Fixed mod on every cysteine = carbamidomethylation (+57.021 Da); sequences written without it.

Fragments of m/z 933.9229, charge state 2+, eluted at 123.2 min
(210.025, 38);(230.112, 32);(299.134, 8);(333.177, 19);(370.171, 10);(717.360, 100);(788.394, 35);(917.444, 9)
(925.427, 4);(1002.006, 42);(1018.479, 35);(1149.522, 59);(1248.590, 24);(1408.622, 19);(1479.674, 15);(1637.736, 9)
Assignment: TQSAACVMTQ(deam)APGMVDAK [high]
Mods: deamidation on Q10; Bonds covered: 10 of 17; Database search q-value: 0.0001; Protein: Aspartate--tRNA(Asp/Asn) ligase (aspS, Q88NJ4); Taxon: Pseudomonas putida
Fragment assignments:
ion	m/z
b2	230.112
b3-H2O	299.134
y3	333.177
b4-H2O	370.171
y7	717.360
y8	788.394
y9	917.444
prec-NH3++	925.427
y10	1018.479
y11	1149.522
y12	1248.590
y13	1408.622
y14	1479.674
y16	1637.736

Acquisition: Material from Pseudomonas putida KT2440 was analysed. Sample conditions: strain: PaW85 (KT2440 isogenic); material: whole cells; genotype: wild type; medium: M9 glucose + casamino acids; time: mid-log phase. Protein cleavage by trypsin. Source instrument: LTQ Orbitrap XL.